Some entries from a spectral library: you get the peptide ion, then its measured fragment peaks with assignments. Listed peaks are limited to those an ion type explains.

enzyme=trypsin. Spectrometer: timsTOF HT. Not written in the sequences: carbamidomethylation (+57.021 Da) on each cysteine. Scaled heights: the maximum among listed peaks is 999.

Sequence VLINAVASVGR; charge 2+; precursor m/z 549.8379
```text
886.506:787 y9
869.474:138 y9-NH3
773.425:999 y8
659.383:564 y7
588.347:740 y6
511.323:96 b5
489.277:733 y5
443.756:96 y9(2+)
440.283:80 b4
```
How sure: high, 99%